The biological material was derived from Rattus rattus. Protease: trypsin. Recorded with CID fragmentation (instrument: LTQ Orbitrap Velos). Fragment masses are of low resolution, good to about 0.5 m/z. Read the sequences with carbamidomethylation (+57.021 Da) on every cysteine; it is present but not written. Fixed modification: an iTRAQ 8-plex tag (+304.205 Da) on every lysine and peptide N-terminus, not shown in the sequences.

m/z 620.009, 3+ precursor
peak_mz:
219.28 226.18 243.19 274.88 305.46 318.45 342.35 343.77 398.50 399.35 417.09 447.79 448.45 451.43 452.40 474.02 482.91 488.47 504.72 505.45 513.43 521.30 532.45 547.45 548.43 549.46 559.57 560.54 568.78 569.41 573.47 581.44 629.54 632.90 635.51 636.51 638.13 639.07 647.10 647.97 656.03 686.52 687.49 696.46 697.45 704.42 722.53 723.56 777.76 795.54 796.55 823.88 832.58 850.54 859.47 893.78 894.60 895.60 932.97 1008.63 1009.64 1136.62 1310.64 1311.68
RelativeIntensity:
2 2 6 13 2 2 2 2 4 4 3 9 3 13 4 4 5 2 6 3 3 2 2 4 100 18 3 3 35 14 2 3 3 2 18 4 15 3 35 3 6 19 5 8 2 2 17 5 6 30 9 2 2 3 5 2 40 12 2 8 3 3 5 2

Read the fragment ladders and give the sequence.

The neutral mass of the precursor (m/z 620.009, 3+) is 1857.005 Da.

y series, C-terminal end first, starting from the mass of water plus a proton (19.018):
y1 451.43: +432.41 = K(+304.21)
y2 548.43: +97.00 = P
y3 635.51: +87.08 = S
y4 722.53: +87.02 = S
y5 850.54: +128.01 = Q
End of the y ladder to MH+: 1007.47 = unidentified residues

From a start of one proton (1.007), the b ions read from the N-terminal end:
b2 581.44: +580.43 = a gap consistent with E + F, or E + M(+15.99), or L/I + Y, after taking off the terminal +304.21
b3 696.46: +115.02 = D
b4 795.54: +99.08 = V
b5 894.60: +99.06 = V
b6 1008.63: +114.03 = N
b7 1136.62: +127.99 = Q
b9 1310.64: +174.02 = possibly S + S
Gap from the last b ion to MH+ - H2O: 529.36 = a gap consistent with K(+304.21) + P

These steps get as far as <580.43>DVVNQSSPK, leaving the gaps open.

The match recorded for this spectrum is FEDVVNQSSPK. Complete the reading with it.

(+304.21)-FE weighs 580.316, for the gap of 580.43.
The whole peptide comes to 1857.009 Da, against 1857.005 measured.

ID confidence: secure
What each peak is:
548.43 y2
894.60 b5
647.10 b9-18^2
568.78 b7^2
795.54 b4
549.46 y2+i
635.51 y3
722.53 y4
451.43 y1
274.88 y2^2
895.60 b5+i
447.79 b5^2
796.55 b4+i
1008.63 b6
696.46 b3
656.03 b9^2
1310.64 b9
482.91 y6^2
723.56 y4+i
636.51 y3+i
1009.64 b6+i
581.44 b2
850.54 y5
1136.62 b7
1311.68 b9+i
832.58 y5-18
532.45 y7^2
697.45 b3+i
318.45 y3^2